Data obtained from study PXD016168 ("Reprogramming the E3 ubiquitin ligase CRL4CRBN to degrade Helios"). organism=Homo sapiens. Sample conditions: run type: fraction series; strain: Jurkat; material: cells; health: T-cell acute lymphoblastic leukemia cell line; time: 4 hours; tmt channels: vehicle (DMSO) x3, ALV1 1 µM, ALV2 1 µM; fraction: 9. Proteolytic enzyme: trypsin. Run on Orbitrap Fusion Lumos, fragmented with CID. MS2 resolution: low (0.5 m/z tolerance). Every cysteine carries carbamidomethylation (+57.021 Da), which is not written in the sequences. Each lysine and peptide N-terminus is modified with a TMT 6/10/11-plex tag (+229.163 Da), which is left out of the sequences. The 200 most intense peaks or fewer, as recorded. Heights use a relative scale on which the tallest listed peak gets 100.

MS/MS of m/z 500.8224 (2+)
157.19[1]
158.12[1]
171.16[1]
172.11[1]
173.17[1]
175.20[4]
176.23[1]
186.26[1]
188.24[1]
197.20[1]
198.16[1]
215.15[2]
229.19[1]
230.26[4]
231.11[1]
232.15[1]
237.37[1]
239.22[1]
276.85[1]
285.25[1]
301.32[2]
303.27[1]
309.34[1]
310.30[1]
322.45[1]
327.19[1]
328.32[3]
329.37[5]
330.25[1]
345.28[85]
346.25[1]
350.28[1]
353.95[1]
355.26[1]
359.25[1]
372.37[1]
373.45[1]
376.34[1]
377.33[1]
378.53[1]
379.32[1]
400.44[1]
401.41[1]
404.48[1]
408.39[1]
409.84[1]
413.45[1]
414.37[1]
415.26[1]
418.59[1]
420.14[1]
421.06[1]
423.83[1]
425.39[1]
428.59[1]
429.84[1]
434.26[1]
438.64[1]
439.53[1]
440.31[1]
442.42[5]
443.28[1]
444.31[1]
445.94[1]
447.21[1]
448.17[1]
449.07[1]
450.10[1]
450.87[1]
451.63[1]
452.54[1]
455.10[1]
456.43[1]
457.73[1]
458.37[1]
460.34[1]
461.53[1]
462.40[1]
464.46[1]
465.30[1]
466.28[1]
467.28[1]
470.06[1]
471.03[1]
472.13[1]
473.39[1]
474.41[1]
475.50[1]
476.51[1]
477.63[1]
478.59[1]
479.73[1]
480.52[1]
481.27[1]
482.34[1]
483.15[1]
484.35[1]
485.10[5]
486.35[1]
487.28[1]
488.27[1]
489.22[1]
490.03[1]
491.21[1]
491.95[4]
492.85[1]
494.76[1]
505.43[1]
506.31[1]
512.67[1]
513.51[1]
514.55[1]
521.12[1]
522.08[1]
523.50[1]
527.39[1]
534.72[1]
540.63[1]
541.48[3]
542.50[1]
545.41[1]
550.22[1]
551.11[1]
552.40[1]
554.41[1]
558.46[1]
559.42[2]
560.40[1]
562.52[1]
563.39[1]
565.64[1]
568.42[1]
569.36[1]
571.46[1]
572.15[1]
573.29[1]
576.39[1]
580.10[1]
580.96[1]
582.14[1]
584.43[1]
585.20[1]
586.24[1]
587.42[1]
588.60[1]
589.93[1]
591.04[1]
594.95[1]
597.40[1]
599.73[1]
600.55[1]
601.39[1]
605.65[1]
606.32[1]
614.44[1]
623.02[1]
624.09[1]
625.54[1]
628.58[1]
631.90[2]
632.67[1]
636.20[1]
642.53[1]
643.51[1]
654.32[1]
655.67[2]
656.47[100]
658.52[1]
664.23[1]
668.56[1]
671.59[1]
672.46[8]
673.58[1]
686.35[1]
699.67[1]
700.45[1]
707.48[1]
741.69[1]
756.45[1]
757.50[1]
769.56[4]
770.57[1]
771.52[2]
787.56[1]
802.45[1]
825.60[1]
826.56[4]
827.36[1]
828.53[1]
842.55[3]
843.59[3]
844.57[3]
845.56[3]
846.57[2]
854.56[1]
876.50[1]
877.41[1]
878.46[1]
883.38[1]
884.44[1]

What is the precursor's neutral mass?
M = (m/z − 1.00728) × 2 = 999.630 Da.

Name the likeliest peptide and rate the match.
VIVDIGR
Est. probability: 99%
Alternatives: none

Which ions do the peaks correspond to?
175.20 (y1), 301.32 (a1), 329.37 (b1), 345.28 (y3), 442.42 (b2), 443.28 (b2 iso1), 491.95 (prec-H2O++), 541.48 (b3), 542.50 (b3 iso1), 656.47 (b4), 672.46 (y6), 673.58 (y6 iso1), 769.56 (b5), 770.57 (b5 iso1), 826.56 (b6), 827.36 (b6 iso1)

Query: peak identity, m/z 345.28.
You are looking at y3 at m/z 345.28, which corresponds to the last 3 residues (IGR), charge 1+.

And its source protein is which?
Exportin-6 (XPO6, Q96QU8), residues 113 to 119.

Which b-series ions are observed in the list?
b1, b2, b3, b4, b5 and b6.